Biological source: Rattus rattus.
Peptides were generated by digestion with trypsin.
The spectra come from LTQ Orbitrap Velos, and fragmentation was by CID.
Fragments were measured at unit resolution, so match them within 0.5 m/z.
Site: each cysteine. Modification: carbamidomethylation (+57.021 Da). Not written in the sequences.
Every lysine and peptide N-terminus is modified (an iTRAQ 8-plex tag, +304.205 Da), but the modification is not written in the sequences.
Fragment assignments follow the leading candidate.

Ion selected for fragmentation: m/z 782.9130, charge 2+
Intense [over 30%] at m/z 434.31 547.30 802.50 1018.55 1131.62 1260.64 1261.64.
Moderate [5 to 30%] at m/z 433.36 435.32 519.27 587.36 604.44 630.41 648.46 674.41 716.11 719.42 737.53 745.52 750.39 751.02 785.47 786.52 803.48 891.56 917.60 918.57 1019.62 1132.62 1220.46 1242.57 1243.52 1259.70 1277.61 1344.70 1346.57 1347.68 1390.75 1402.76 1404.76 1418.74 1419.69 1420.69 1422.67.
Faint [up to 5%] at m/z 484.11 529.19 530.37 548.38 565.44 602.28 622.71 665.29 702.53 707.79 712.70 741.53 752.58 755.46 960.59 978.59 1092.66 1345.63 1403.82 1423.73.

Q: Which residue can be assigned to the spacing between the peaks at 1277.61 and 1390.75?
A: Here the gap is 113.14, a match for leucine or isoleucine (L/I) with its residue mass of 113.08.

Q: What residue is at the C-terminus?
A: Arginine (R)

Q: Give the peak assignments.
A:
587.36,y7
674.41,y8 +S
802.50,y9 +Q
917.60,y10 +D
1018.55,y11 +T
1131.62,y12 +I
434.31,b1 +E
547.30,b2 +I
648.46,b3 +T
891.56,b5 +DQ
978.59,b6 +S
1092.66,b8 +GG
1277.61,b11 +AGG
1390.75,b12 +L
785.47,y9-NH3
630.41,b3-H2O
745.52,b4-H2O
960.59,b6-H2O
1259.70,b11-H2O
1260.64,b11-NH3
519.27,a2
435.32,b1 13C
548.38,b2 13C
786.52,y9-NH3 13C
803.48,y9 13C
918.57,y10 13C
1019.62,y11 13C
1132.62,y12 13C
1261.64,b11-NH3 13C

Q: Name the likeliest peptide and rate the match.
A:
#1 EITDQSGGAGGLR	secure

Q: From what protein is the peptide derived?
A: Transmembrane emp24 domain-containing protein 10 (Tmed10, Q63584, Rattus norvegicus), residues 59 to 71.

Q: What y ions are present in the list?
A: y7, y8, y9, y10, y11 and y12.

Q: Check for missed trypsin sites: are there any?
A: No site was missed.